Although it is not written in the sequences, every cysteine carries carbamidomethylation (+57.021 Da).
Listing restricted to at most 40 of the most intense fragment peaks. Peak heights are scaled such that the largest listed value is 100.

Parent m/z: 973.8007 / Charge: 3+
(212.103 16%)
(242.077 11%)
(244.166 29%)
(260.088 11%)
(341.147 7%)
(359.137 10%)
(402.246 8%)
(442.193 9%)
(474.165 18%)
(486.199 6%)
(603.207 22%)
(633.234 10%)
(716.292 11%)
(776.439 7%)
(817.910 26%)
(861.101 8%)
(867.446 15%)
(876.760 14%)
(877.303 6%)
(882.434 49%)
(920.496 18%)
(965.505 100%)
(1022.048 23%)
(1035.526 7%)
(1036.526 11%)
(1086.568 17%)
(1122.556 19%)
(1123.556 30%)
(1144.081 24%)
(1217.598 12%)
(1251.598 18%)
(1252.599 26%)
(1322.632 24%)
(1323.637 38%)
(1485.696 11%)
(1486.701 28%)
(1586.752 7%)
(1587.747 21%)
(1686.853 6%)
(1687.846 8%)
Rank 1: (pyro)-QYPNM(ox)DELPVVGGAGRGDLYSIQSEPK
Match confidence: 90%
Chemical formula: C127H195N33O44S | Calculated mass: 2918.3756 Da | Share of listed intensity explained: 52% | Cleavages seen: 9 of 26 | Protein: Sll1785 protein (sll1785, P73600) | Protein positions: 112-138 | Taxon: Synechocystis sp. | Measured neutral mass: 2918.380 Da | Residues the ladder does not order: Q1-Y2, P3-N4, P9-V10, G12-E25, P26-K27
Peak identities:
- y2, 244.17
- internal PNM(ox), 359.14
- internal QSEP, 442.19
- internal PNM(ox)D, 474.17
- b4, 486.20
- internal PNM(ox)DE, 603.21
- b5, 633.23
- internal PNM(ox)DEL, 716.29
- y16²⁺, 817.91
- y17²⁺, 867.45
- b7, 877.30
- y25³⁺, 882.43
- y19²⁺, 965.51
- y20²⁺, 1022.05
- y21²⁺, 1086.57
- y22²⁺, 1144.08
- y23²⁺, 1217.60

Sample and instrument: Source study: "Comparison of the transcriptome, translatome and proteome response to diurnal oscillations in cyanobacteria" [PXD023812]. Species sampled: Synechocystis sp. PCC 6803 substr. GT-I. Recorded for this sample: strain: PCC 6803 substrain GT-I; material: cells; medium: BG-11; setting: turbidostat photobioreactor, artificial day-night light regime, 7% CO2. Digestion protease: trypsin. Spectra were acquired by HCD fragmentation; the instrument was Q Exactive HF.